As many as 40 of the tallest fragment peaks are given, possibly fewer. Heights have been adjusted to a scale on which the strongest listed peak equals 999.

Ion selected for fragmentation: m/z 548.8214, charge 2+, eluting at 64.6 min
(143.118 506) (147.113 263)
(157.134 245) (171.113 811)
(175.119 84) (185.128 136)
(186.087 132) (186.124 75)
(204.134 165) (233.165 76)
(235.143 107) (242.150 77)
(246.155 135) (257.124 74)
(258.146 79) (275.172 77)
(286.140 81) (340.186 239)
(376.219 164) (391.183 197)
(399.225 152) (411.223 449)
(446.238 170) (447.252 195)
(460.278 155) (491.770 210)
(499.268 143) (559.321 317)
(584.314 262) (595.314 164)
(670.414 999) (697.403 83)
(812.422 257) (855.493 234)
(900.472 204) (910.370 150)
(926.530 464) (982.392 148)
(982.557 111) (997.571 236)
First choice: VAAGQPIEAIK
Posterior probability: 99%
Modified residues: none
Chemical formula: C49H85N13O15
Monoisotopic mass: 1095.6288 Da
Precursor mass error: -0.5 ppm
Backbone bonds with an ion: 6 of 10
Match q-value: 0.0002
From protein: LexA repressor (lexA, A0A150WVH6)
Location: 117-127
Organism: Bdellovibrio bacteriovorus
Observed mass: 1095.628 Da
Residues whose order the peaks leave open: G4-Q5, P6-I7, E8-I10
Peak assignments:
mz,ion
147.113,y1+
460.278,y4+
670.414,y6+
855.493,y8+
926.530,y9+
997.571,y10+
171.113,b2+
242.150,b3+
143.118,a2+
157.134,internal AI-CO
185.128,internal AI
186.087,internal GQ
257.124,internal AGQ
340.186,internal PIE
411.223,internal PIEA

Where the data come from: Sample conditions: organism: Bdellovibrio bacteriovorus; material: cells; extract: whole cell extract; method: Q Exactive, HCD, 120 min gradient. The sample was digested using trypsin. Precursors were fragmented using HCD.